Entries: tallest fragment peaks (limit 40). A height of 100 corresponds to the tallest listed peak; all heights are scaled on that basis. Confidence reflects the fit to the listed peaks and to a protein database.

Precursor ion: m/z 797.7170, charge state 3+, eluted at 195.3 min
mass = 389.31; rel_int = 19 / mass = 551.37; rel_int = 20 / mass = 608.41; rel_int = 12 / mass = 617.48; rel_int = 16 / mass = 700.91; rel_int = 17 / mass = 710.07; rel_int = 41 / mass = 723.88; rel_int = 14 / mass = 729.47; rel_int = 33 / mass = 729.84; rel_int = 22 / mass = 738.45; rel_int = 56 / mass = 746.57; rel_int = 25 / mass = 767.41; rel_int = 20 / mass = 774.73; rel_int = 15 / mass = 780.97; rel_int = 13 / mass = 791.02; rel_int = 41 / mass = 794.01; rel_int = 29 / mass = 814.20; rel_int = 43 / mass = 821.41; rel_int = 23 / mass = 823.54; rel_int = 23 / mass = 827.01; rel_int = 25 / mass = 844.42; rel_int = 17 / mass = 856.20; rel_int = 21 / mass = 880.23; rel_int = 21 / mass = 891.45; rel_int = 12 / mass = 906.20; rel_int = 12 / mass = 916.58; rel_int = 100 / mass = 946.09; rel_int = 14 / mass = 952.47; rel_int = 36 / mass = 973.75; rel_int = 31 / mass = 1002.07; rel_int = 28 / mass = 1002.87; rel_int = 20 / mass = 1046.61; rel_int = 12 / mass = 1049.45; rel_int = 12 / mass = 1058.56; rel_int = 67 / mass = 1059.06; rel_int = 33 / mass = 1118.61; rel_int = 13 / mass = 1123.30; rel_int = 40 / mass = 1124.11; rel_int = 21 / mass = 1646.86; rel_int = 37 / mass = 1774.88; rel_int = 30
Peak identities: 389.31 = y3, 617.48 = y5, 746.57 = y6, 916.58 = y8, 973.75 = y9, 710.07 = b12^2+, 738.45 = b13^2+, 823.54 = b15^2+, 1774.88 = b16, 952.47 = b17^2+, 1002.07 = b18^2+, 1058.56 = b19^2+, 1123.30 = b20^2+, 1118.61 = y20-18^2+, 700.91 = b12-18^2+, 729.47 = b13-18^2+ or y6-17
Sequence: HDSIPEQAFYMVGGIEEVLEK
Reliability: very likely
PTMs: none
Chemical formula: C107H163N25O35S
Precursor error: -7.2 ppm
Share of listed intensity explained: 53%
Protein: ATP synthase subunit beta (atpD, A0A975B4D3)
Location: 444-464
Residues the ladder does not order: H1-V12, G14-I15

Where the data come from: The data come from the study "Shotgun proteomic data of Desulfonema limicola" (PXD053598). Sampled organism(s): Desulfonema limicola str. Jadebusen. Digestion of the proteins employed trypsin. Instrument: Bruker Daltonics amaZon series. The fragment scans are low resolution (about ±0.5 m/z).